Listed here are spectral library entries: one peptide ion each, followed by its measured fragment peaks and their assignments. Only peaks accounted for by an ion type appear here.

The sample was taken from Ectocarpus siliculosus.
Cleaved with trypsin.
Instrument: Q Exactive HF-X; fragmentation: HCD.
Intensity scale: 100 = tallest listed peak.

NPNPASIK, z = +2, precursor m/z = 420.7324
70.0659 62 imm P
84.0816 10 imm K-17
86.0970 15 imm L/I
87.0560 24 a1
129.1025 31 y1-18
130.0865 26 y1-17
147.1130 67 y1
184.1083 28 a2
194.0927 5 b2-18
195.0768 39 b2-17
212.1033 79 b2
238.1191 5 int. PAS-18
256.1301 11 int. PAS
258.1631 11 y5^2
260.1972 33 y2
283.1390 4 int. NPA
309.1205 12 b3-17
326.1464 8 b3
347.2292 63 y3
363.7108 55 y7^2
370.1725 5 int. NPAS
412.2188 5 prec-17^2
418.2619 17 y4
477.2089 5 b5-17
497.3100 7 y5-18
515.3191 100 y5
629.3588 18 y6
Reliability: high

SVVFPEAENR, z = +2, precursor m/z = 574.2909
84.0450 6 imm E-18
87.0559 4 imm N
102.0554 7 imm E
120.0811 31 imm F
159.1129 60 a2
175.1192 15 y1
187.1079 91 b2
199.1082 5 int. PE-28
219.1495 17 int. VF-28
227.1030 5 int. PE
247.1447 5 int. VF
286.1763 56 b3
289.1612 10 y2
358.1721 58 y6^2
427.1843 3 int. PEAE
431.7059 13 y7^2
489.2415 15 y4
618.2831 9 y5
698.3099 4 y6-17
715.3367 100 y6
862.4044 38 y7
961.4713 20 y8
Reliability: high